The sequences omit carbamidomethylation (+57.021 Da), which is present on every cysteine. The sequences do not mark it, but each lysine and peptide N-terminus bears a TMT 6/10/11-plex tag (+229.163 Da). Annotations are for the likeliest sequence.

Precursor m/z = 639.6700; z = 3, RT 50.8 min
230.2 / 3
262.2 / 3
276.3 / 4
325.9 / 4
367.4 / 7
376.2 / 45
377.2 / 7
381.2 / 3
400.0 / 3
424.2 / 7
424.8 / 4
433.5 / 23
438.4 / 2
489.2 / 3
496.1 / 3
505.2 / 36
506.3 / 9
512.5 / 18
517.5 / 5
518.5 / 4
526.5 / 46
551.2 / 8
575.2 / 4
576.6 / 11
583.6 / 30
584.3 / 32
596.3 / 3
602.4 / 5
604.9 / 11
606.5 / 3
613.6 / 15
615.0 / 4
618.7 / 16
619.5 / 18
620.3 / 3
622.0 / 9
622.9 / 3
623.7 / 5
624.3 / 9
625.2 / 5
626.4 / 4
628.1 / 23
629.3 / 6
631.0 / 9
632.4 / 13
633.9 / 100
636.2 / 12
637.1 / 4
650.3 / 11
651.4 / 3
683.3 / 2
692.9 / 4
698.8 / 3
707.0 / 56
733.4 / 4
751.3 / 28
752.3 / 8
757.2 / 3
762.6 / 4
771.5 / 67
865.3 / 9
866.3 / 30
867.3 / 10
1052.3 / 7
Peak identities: 505.2 -> y(2)+; 636.2 -> y(3)+; 751.3 -> y(4)+; 866.3 -> y(5)+; 1052.3 -> y(6)+; 424.2 -> b(2)+; 650.3 -> b(4)+; 865.3 -> b(6)+; 707.0 -> b(10)++; 771.5 -> b(11)++; 433.5 -> b(6)++ or y(5)++; 526.5 -> b(7)++ or y(6)++; 583.6 -> y(7)++ or b(8)++; 506.3 -> y(2)+ isotope; 637.1 -> y(3)+ isotope; 651.4 -> b(4)+ isotope; 752.3 -> y(4)+ isotope; 867.3 -> y(5)+ isotope
Proposed peptide: HGIITNWDDMEK
How sure: near certain, 99%
Lower-ranked matches: none found
Modifications: only the fixed ones
Calculated mass: 1915.9868 Da
Precursor mass error: +0.7 ppm
Explained intensity: 47%
Cleavages seen: 8 of 11
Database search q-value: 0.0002
Precursor neutral mass: 1915.988 Da
Cleavage: one end was not made by the enzyme
Order not shown by the fragments: H1-G2, T5-N6

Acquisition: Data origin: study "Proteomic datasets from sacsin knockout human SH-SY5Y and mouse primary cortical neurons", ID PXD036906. Source organism: Mus musculus. Digestion enzyme: trypsin. The experiment used CID for fragmentation. Low-resolution MS/MS; allow 0.5 m/z on fragment masses.